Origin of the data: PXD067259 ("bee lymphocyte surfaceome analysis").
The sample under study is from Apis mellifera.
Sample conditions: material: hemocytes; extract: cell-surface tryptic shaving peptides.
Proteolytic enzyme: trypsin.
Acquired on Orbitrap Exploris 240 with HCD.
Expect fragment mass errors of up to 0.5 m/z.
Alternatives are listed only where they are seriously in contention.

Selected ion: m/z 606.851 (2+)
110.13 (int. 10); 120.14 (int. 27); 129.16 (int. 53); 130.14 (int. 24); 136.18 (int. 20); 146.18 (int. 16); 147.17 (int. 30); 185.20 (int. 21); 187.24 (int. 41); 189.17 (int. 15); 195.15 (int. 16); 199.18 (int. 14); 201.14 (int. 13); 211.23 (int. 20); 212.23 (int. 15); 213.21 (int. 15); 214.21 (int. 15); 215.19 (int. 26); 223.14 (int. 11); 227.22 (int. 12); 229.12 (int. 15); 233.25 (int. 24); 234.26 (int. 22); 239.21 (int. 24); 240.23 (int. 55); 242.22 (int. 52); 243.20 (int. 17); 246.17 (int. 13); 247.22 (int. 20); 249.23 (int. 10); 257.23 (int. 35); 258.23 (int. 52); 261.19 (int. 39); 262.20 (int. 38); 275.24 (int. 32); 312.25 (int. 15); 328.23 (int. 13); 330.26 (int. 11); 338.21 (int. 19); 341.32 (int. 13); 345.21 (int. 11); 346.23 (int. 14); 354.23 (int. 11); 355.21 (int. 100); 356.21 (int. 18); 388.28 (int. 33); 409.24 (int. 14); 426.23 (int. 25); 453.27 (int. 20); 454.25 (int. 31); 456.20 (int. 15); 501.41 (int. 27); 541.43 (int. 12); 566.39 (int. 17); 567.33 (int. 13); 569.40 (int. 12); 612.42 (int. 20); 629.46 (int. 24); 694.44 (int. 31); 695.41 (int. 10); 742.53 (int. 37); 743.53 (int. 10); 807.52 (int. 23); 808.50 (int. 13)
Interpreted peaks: 129.16 is y1-H2O | 147.17 is y1 | 229.12 is a2 | 239.21 is b2-H2O | 240.23 is b2-NH3 | 257.23 is b2 or y2-H2O | 258.23 is y2-NH3 | 275.24 is y2 | 354.23 is b3-H2O | 355.21 is b3-NH3 | 356.21 is b3-NH3 isotope | 388.28 is y3 | 453.27 is b4-H2O | 454.25 is b4-NH3 | 501.41 is y4 | 566.39 is b5-H2O | 612.42 is y5-NH3 | 629.46 is y5 | 694.44 is b6-H2O | 742.53 is y6 | 743.53 is y6 isotope | 807.52 is b7-H2O
Peptide call: QQDVIQLLQK
Estimated probability: 0.99
PTMs: none
Molecular formula: C53H93N15O17
Calculated monoisotopic mass: 1211.6874 Da
Bond coverage: 6 of 9
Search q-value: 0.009
Observed mass: 1211.687 Da